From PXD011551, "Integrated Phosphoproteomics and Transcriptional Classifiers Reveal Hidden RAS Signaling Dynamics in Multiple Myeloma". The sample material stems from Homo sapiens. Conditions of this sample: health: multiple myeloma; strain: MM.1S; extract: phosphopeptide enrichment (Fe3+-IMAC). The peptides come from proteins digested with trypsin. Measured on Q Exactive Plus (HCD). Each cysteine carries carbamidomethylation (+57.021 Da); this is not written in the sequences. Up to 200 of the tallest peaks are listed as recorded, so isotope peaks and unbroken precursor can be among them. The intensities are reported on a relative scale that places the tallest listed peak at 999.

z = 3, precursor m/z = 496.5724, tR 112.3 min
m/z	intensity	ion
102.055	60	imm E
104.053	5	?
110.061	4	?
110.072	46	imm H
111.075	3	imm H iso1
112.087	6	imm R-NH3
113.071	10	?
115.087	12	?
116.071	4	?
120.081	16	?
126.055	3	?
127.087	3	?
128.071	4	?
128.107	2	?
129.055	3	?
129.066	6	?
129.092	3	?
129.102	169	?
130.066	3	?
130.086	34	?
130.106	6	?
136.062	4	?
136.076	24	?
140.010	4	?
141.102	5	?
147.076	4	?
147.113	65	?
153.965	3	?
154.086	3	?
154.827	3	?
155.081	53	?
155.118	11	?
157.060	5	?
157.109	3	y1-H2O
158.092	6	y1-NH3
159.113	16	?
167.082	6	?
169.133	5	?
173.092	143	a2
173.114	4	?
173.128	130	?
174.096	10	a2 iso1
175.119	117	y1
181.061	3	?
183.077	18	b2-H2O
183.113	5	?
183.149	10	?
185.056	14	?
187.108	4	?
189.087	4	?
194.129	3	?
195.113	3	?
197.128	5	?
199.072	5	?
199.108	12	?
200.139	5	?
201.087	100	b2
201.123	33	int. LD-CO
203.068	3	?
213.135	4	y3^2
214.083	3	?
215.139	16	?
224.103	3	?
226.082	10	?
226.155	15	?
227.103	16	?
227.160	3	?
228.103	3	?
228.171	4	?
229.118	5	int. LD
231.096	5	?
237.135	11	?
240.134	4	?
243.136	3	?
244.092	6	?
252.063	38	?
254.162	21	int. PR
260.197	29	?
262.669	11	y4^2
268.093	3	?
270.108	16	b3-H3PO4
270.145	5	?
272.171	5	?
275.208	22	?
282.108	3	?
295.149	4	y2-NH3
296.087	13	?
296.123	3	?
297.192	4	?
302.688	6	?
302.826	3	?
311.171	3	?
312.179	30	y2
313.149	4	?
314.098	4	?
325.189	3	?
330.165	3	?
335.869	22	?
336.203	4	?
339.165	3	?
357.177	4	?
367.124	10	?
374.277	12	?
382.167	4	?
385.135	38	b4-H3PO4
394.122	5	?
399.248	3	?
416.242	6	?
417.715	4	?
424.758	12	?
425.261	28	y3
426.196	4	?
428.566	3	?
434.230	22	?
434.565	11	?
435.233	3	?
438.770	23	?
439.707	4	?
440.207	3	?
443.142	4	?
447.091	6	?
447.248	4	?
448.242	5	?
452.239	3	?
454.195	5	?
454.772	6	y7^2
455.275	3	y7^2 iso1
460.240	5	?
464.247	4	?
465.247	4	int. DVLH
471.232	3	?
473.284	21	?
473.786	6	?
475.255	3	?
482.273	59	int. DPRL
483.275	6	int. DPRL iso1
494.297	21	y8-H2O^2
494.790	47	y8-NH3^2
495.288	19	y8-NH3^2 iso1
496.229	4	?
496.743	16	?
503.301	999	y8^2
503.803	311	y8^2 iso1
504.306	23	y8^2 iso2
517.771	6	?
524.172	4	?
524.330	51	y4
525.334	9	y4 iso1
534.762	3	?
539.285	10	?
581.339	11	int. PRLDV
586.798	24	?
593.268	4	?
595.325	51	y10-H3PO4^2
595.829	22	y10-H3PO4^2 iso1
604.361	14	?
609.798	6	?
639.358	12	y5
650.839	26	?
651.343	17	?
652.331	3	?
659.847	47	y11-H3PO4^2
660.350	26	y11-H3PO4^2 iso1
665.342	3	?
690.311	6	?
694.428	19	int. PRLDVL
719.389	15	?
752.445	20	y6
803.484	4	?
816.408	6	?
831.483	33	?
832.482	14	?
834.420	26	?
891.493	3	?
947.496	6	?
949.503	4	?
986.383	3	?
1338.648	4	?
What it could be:
1. AES(+79.97)DPRLDVLHR (99%)
Elemental formula: C59H99N20O23P; Intensity explained: 63%; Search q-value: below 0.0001; Organism: Homo sapiens; Precursor neutral mass: 1486.695 Da; Stretches of unproven order: A1-E2, S3-D4